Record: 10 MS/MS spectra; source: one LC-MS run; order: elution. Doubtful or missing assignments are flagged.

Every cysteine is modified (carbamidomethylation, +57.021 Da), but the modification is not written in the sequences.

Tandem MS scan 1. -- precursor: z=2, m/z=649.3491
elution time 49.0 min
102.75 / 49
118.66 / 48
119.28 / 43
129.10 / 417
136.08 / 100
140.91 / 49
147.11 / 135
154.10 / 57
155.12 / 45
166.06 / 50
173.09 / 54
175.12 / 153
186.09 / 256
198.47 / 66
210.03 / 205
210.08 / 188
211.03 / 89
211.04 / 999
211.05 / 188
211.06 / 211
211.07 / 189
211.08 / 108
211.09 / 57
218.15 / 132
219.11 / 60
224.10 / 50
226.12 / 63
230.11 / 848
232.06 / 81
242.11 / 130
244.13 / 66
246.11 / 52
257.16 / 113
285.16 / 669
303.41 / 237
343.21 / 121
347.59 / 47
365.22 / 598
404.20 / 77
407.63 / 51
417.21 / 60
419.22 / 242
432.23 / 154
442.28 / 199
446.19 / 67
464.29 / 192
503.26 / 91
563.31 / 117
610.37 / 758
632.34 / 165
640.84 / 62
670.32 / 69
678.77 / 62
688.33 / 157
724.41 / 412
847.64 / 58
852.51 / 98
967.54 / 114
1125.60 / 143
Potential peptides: {"ATSADKNPAPGLR": 0.99}
Ions assigned:
173.09  b2+
175.12  y1+
226.12  int. APG
242.11  b3-H2O+
442.28  y4+
446.19  b5+
563.31  y11++
610.37  y6+
640.84  parent-NH3++
670.32  b7-H2O+
688.33  b7+
724.41  y7+
852.51  y8+
967.54  y9+
1125.60  y11+

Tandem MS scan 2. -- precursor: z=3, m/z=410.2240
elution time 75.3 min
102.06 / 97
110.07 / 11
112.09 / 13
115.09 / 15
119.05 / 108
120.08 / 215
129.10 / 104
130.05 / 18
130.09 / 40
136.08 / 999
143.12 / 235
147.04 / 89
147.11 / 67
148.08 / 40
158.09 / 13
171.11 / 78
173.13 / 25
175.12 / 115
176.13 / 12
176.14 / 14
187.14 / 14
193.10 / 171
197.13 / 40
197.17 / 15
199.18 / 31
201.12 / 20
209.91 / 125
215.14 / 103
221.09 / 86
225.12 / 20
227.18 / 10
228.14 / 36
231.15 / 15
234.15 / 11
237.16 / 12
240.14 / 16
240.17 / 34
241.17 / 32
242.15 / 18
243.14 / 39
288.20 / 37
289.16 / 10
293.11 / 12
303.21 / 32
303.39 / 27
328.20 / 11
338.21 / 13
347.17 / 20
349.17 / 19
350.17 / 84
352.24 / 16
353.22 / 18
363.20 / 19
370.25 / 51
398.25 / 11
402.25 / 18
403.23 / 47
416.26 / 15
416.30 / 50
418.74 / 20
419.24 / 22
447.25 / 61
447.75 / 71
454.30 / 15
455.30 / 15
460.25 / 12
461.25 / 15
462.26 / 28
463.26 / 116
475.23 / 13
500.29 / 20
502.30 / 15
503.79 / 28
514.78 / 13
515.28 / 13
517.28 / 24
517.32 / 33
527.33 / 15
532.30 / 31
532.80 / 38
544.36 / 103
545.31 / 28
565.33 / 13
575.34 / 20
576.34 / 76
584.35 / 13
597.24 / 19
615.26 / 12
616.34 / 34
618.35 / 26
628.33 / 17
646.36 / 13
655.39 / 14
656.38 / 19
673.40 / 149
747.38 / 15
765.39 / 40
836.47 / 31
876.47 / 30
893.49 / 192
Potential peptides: {"YGLGYEQLRK via the M+2 peak": 0.90}
Ions assigned:
102.06  immonium E
112.09  immonium R-NH3
129.10  y1-H2O+
130.09  y1-NH3+
136.08  immonium Y
143.12  int. GL-CO
147.11  y1+
171.11  int. GL
193.10  a2+
221.09  b2+
228.14  int. GLG
242.15  int. QL
293.11  int. YE
303.21  y2+
328.20  y5-H2O++
398.25  int. QLR
416.30  y3+
418.74  y6++
419.24  y6++ 13C
447.25  y7++
447.75  y7++ 13C
503.79  y8++
527.33  y4-NH3+
532.30  y9++
532.80  y9++ 13C
544.36  y4+
655.39  y5-H2O+
656.38  y5-NH3+
673.40  y5+
836.47  y6+
876.47  y7-NH3+
893.49  y7+

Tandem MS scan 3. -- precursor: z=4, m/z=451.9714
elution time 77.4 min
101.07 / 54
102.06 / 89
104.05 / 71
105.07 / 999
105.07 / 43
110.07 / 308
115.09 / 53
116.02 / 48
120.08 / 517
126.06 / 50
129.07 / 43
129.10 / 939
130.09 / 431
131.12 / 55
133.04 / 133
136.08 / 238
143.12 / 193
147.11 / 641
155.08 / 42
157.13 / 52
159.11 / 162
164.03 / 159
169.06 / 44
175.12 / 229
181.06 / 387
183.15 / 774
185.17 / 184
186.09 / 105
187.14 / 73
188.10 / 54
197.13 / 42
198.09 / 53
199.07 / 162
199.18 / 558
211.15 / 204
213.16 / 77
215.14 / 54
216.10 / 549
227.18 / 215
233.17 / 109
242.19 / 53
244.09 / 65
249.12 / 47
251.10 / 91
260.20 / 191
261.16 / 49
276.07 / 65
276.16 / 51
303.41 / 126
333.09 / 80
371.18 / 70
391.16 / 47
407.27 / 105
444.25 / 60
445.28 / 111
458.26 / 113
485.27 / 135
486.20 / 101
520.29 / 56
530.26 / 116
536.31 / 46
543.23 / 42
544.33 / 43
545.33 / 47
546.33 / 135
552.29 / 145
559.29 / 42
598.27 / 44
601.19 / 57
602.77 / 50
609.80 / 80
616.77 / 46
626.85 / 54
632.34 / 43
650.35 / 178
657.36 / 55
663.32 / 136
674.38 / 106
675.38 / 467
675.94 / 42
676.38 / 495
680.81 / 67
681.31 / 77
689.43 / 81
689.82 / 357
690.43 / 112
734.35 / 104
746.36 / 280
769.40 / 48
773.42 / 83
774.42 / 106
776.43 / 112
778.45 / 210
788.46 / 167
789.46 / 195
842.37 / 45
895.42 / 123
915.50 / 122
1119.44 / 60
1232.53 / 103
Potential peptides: {"SQPLCDGMHKNEFLK via the M+1 peak": 0.99}
Ions assigned:
101.07  immonium Q
102.06  immonium E
104.05  immonium M
110.07  immonium H
120.08  immonium F
129.10  y1-H2O+
130.09  y1-NH3+
133.04  immonium C(cam)
147.11  y1+
188.10  a2+
198.09  b2-H2O+
199.07  b2-NH3+
216.10  b2+
242.19  y2-H2O+
260.20  y2+
333.09  int. CDG
371.18  int. PLC
391.16  int. NEF
407.27  y3+
458.26  y7++
486.20  int. PLCD
530.26  y13+++
536.31  y4+
543.23  int. PLCDG
552.29  y9++
609.80  y10++
632.34  y5-H2O+
650.35  y5+
680.81  y11-H2O++
681.31  y11-NH3++
689.82  y11++
746.36  y12++
778.45  y6+
915.50  y7+

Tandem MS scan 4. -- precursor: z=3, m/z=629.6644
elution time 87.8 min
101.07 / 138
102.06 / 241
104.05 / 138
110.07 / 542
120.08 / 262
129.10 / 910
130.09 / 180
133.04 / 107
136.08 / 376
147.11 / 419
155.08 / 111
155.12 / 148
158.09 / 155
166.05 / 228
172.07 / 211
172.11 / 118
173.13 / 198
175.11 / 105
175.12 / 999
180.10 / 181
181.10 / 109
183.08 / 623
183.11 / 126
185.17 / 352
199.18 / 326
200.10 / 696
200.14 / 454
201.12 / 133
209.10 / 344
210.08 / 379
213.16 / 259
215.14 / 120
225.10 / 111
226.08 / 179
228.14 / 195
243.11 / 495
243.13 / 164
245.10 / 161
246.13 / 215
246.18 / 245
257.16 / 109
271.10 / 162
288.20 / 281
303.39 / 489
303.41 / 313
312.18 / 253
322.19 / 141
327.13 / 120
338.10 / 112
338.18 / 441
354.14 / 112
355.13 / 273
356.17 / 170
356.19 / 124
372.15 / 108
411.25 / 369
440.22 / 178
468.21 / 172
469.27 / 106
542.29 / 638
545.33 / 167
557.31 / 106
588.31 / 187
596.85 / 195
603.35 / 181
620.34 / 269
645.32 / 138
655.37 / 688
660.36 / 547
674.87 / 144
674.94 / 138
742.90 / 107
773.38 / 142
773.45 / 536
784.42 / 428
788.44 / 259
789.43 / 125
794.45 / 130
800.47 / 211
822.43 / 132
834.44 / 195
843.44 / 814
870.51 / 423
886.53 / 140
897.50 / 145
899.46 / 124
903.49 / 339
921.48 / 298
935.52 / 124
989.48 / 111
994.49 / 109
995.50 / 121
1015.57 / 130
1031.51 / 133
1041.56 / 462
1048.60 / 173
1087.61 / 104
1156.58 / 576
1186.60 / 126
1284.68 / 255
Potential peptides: {"AQGGSSLKDGSLELMVHR via the M+2 peak": 0.99}
Ions assigned:
101.07  immonium Q
102.06  immonium E
104.05  immonium M
110.07  immonium H
158.09  y1-NH3+
172.11  a2+
175.12  y1+
183.08  b2-NH3+
200.10  b2+
243.11  int. QGG
312.18  y2+
356.19  b8-H2O++
411.25  y3+
542.29  y4+
655.37  y5+
742.90  y13++
784.42  y6+
834.44  y16-H2O++
843.44  y16++
897.50  y7+
1041.56  y9+
1156.58  y10+
1284.68  y11+

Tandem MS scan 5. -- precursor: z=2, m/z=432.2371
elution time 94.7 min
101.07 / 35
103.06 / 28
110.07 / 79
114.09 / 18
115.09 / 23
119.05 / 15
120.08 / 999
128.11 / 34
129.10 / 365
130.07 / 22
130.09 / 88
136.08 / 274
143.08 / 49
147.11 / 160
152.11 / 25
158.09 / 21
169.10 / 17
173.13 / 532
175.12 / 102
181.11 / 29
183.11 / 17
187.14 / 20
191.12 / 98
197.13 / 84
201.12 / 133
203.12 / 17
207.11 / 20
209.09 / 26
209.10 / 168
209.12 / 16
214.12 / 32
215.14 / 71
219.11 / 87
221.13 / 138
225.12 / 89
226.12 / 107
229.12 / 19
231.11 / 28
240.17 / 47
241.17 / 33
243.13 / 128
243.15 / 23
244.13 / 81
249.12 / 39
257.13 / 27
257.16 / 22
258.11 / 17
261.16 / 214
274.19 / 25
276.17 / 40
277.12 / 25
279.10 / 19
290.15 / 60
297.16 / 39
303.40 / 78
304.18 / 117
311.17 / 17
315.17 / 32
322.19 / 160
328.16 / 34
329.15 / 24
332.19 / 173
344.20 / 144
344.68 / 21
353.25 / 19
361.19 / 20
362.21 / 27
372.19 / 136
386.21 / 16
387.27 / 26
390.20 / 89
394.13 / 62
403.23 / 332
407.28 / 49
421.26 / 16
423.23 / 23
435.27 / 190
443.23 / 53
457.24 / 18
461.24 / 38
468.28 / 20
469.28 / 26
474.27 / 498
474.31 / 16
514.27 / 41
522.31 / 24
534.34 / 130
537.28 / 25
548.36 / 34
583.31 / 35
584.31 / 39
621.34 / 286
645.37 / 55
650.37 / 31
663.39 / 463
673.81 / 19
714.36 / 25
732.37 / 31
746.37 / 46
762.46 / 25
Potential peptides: {"(fo)-LTFAAANK": 0.75, "LT(fo)FAAANK": 0.10}
Positional isomers that this scan does not fully resolve.
Ions assigned, taking the likeliest candidate:
114.09  a1+
115.09  int. AA-CO
120.08  immonium F
129.10  y1-H2O+
130.09  y1-NH3+
143.08  int. AA
147.11  y1+
191.12  int. FA-CO
214.12  int. AAA
215.14  a2+
219.11  int. FA
221.13  int. TF-CO
225.12  b2-H2O+
231.11  int. TF-H2O
243.13  b2+
243.15  y2-H2O+
244.13  y2-NH3+
249.12  int. TF
257.13  int. AAN
261.16  y2+
290.15  int. FAA
311.17  y6++
315.17  y3-NH3+
328.16  int. AAAN
332.19  y3+
361.19  int. FAAA
362.21  a3+
372.19  b3-H2O+
386.21  y4-NH3+
390.20  b3+
403.23  y4+
423.23  parent-H2O++
443.23  b4-H2O+
457.24  y5-NH3+
461.24  b4+
474.27  y5+
514.27  b5-H2O+
621.34  y6+

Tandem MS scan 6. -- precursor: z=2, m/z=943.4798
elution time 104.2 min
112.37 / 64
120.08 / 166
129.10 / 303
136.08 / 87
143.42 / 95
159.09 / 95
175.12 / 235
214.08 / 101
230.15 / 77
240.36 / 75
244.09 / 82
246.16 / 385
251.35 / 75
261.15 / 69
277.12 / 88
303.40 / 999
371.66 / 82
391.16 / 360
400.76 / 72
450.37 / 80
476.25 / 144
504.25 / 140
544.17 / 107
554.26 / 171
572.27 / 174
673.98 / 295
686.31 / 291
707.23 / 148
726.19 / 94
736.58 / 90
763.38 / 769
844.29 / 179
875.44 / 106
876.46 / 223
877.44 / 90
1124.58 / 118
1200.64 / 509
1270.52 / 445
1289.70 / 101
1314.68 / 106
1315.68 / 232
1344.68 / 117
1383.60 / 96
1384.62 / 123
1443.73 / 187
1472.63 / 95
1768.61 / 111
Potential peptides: {"(fo)-GAGTKENPNLIPSAFDAR": 0.30, "another sequence or form": 0.70}
Ions assigned:
120.08  immonium F
175.12  y1+
214.08  b3+
246.16  y2+
554.26  b6-H2O+
572.27  b6+
686.31  b7+
763.38  y7+
876.46  y8+
1200.64  y11+
1314.68  y12+
1443.73  y13+

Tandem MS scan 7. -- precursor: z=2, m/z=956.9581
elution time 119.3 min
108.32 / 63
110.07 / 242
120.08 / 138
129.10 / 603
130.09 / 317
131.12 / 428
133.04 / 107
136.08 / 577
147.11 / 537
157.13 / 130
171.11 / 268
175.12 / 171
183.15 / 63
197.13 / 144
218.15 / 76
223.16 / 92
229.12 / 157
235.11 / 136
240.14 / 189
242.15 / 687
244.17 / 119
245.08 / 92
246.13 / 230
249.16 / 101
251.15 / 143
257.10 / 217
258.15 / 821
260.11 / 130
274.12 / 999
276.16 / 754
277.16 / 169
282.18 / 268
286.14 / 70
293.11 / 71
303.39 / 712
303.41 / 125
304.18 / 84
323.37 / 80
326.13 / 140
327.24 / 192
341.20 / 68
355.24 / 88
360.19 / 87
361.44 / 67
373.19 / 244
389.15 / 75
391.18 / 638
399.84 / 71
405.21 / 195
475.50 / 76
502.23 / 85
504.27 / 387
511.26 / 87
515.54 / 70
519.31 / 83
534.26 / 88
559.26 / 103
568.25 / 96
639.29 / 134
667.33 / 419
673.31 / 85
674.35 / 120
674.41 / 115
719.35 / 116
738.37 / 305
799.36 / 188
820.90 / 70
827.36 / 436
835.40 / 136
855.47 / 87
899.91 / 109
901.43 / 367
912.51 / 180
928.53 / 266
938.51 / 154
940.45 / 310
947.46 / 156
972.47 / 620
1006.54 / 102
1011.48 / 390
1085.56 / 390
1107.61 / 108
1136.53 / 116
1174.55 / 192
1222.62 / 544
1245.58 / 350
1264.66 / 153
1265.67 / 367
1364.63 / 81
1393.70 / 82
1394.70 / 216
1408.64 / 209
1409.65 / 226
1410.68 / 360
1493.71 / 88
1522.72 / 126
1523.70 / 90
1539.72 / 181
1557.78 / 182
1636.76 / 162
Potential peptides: {"LCVEGMHLAYAYLDEK via the M+1 peak": 0.99}
Ions assigned:
110.07  immonium H
129.10  y1-H2O+
130.09  y1-NH3+
133.04  immonium C(cam)
136.08  immonium Y
147.11  y1+
223.16  int. HL-CO
229.12  int. VE
235.11  int. AY
245.08  int. DE
246.13  a2+
249.16  int. YL-CO
251.15  int. HL
258.15  y2-H2O+
260.11  int. CV
274.12  b2+
276.16  y2+
277.16  int. YL
286.14  int. VEG
326.13  int. GMH
373.19  b3+
389.15  int. CVE
391.18  y3+
502.23  b4+
504.27  y4+
511.26  int. YAYL
559.26  b5+
667.33  y5+
738.37  y6+
799.36  a7+
827.36  b7+
899.91  y15++
901.43  y7+
940.45  b8+
972.47  y8+
1011.48  b9+
1085.56  y9+
1174.55  b10+
1222.62  y10+
1245.58  b11+
1408.64  b12+
1409.65  b12+ 13C
1410.68  y12+
1539.72  y13+
1636.76  b14+

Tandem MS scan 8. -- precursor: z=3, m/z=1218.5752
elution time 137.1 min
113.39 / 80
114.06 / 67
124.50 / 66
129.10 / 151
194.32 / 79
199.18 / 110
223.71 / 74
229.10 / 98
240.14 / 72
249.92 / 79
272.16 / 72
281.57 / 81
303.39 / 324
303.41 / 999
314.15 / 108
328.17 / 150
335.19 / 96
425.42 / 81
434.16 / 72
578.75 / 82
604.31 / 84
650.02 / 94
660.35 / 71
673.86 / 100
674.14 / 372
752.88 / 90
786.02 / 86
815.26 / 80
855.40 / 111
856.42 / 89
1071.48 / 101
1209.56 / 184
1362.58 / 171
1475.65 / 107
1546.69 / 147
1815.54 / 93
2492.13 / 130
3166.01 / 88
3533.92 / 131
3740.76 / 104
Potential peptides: {"KFTISEVECLGACVNAPMVAINDDYYEDLTSK via the M+1 peak": 0.55, "another sequence or form": 0.45}
Ions assigned:
129.10  y1-H2O+
335.19  y3+
604.31  b10++
855.40  y7+
1362.58  y11+
1475.65  y12+
1546.69  y13+

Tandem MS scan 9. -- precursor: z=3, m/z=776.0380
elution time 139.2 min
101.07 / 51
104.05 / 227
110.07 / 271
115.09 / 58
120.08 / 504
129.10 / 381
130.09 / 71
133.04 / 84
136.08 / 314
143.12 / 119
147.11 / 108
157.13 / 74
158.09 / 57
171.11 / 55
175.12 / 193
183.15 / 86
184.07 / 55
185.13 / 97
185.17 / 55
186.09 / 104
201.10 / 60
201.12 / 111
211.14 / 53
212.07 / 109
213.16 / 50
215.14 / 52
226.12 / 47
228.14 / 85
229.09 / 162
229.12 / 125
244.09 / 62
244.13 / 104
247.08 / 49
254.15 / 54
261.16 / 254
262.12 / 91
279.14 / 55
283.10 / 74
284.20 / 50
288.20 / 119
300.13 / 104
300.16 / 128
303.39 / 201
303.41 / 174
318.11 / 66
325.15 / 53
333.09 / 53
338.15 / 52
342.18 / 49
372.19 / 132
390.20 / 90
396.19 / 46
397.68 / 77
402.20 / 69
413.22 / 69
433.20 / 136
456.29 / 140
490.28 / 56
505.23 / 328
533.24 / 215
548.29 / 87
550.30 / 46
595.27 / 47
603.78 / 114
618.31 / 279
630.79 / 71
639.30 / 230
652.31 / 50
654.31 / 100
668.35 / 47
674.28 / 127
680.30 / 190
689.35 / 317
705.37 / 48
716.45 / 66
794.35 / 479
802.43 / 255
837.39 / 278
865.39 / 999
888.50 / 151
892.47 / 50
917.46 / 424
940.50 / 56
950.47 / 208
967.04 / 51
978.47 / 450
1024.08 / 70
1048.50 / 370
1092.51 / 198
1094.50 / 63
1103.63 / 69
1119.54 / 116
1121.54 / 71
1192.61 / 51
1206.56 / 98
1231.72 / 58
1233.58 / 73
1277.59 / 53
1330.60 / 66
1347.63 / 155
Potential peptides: {"RMNMFNAINNAMDLALDENK via the M+1 peak": 0.99}
Ions assigned:
104.05  immonium M
120.08  immonium F
129.10  y1-H2O+
130.09  y1-NH3+
147.11  y1+
157.13  int. AI-CO
158.09  int. NA-CO
185.13  int. AI
186.09  int. NA
201.10  int. NN-CO
201.12  int. DL-CO
228.14  int. IN
229.09  int. NN
229.12  int. DL
244.09  int. EN
244.13  y2-NH3+
247.08  int. MD
261.16  y2+
262.12  int. FN
300.13  int. NNA
300.16  int. DLA
318.11  int. AMD
342.18  int. INN
372.19  y3-H2O+
390.20  y3+
397.68  b6++
402.20  b3+
413.22  int. NAIN
433.20  b7++
505.23  y4+
533.24  b4+
595.27  b10-NH3++
603.78  b10++
618.31  y5+
630.79  b11-NH3++
639.30  b11++
652.31  a5+
680.30  b5+
689.35  y6+
794.35  b6+
802.43  y7+
837.39  a7+
865.39  b7+
917.46  y8+
950.47  a8+
978.47  b8+
1048.50  y9+
1092.51  b9+
1119.54  y10+
1206.56  b10+
1233.58  y11+
1277.59  b11+
1330.60  y12-NH3+
1347.63  y12+

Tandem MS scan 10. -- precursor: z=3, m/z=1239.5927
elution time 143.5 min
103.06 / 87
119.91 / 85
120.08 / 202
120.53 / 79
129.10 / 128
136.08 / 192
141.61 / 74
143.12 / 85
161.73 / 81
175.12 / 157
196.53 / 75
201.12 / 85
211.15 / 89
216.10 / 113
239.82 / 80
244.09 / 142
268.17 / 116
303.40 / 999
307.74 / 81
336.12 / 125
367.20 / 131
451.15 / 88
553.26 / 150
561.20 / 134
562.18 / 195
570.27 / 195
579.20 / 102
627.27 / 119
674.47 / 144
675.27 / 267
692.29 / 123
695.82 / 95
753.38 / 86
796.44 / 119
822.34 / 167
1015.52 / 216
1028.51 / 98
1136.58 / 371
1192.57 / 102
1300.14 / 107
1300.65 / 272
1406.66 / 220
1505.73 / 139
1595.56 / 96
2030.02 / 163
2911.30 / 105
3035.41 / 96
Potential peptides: {"QDYGDIFFMPGIMGNPPFLSTHNPQDFEVVFR via the M+1 peak": 0.75, "QDYGDIFFMPGIMGN(deam)PPFLSTHNPQDFEVVFR": 0.10}
Either deamidation, or the instrument picked a heavier isotope.
Ions assigned, taking the likeliest candidate:
120.08  immonium F
136.08  immonium Y
175.12  y1+
216.10  a2+
244.09  b2+
268.17  int. PGI
336.12  int. DYG
451.15  int. DYGD
561.20  b5-H2O+
562.18  b5-NH3+
570.27  int. PGIMGN
579.20  b5+
675.27  b6-NH3+
692.29  b6+
796.44  y6+
822.34  b7-NH3+
1015.52  y17++
1136.58  y9+
1300.14  y23++
1300.65  y23++ 13C
2030.02  y17+

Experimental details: The sample is from Drosophila melanogaster. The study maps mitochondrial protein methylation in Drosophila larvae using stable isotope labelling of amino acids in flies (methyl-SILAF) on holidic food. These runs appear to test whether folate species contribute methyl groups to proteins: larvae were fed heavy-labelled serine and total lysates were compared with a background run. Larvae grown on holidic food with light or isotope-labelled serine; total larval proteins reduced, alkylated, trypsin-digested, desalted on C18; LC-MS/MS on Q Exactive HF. Peptides were produced with trypsin as the protease. Fragmentation used: HCD.